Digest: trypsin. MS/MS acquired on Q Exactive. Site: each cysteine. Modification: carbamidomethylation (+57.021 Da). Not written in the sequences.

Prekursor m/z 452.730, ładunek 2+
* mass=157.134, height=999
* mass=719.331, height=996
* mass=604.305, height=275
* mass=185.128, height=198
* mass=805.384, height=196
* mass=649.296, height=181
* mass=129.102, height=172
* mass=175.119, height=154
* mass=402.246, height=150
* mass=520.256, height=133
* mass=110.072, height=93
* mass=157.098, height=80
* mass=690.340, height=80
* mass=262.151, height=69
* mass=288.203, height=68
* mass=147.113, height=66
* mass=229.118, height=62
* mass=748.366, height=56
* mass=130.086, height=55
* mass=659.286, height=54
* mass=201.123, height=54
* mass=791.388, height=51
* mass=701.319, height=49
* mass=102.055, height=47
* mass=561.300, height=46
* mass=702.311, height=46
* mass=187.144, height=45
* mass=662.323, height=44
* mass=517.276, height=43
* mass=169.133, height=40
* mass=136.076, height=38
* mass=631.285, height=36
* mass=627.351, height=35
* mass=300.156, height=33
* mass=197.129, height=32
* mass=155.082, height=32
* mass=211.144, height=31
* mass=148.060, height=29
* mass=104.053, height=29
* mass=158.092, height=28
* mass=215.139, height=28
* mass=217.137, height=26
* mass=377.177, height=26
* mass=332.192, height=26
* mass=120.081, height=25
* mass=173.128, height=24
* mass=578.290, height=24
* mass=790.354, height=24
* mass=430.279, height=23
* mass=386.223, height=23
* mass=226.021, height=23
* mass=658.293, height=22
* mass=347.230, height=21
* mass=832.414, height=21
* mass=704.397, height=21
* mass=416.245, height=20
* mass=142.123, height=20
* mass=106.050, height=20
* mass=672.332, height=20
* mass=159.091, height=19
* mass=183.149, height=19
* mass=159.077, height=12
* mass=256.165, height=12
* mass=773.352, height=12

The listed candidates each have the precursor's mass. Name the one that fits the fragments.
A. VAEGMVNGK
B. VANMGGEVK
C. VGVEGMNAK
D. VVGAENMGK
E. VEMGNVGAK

Selected: C, VGVEGMNAK. Matches among the b and y ions: 4 for A, 3 for B, 8 for C, 5 for D and 3 for E.

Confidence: probable, 95%
Annotated peaks: 102.055 = immonium E | 104.053 = immonium M | 129.102 = a2 | 130.086 = y1-NH3 | 147.113 = y1 | 157.098 = b2 | 201.123 = y2-NH3 | 256.165 = b3 | 332.192 = y3 | 520.256 = y5 | 631.285 = y6-H2O | 649.296 = y6 | 748.366 = y7 | 805.384 = y8